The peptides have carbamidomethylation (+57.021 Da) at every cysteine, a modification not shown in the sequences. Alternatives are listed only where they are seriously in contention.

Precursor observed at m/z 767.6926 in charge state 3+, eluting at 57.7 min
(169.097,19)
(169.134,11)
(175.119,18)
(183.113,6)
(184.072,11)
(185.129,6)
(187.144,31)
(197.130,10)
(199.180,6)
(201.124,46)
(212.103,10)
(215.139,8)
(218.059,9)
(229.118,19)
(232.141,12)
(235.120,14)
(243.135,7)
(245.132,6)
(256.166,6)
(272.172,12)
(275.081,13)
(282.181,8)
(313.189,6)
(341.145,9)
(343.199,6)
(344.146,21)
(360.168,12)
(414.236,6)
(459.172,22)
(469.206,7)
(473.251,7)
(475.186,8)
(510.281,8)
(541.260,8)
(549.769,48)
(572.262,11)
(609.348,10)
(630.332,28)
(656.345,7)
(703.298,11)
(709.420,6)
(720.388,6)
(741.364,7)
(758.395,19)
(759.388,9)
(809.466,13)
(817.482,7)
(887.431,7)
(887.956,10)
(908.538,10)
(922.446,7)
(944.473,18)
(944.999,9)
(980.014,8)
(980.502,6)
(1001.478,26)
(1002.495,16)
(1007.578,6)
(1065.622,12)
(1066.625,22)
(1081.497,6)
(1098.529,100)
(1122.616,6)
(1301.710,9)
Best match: DIDDLMLGCGLPGGEQGNNLGR
Confidence: very high
Modifications: only the fixed ones
Precursor mass error: +1.5 ppm
Bond coverage: 12 of 21
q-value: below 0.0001
Taxon: Streptomyces peucetius
Peak assignments: 1098.529: y11 | 549.769: y11^2 | 201.124: a2 | 630.332: y6 | 1001.478: y10 | 459.172: b4 | 344.146: b3 | 758.395: y7 | 229.118: b2 | 175.119: y1 | 275.081: internal GCG | 232.141: y2 | 703.298: b6 | 572.262: b5 | 212.103: internal PGG | 341.145: internal PGGE | 218.059: internal GC | 475.186: internal DDLM | 541.260: y11-NH3^2 | 741.364: y7-NH3 | 469.206: internal PGGEQ | 887.431: y8 | 1081.497: y11-NH3 | 245.132: internal LM

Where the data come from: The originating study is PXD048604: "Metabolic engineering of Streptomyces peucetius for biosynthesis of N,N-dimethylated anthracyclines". Species: Streptomyces peucetius subsp. caesius. Digestion was done with trypsin. For these measurements the instrument was Q Exactive HF and fragmentation was done by HCD.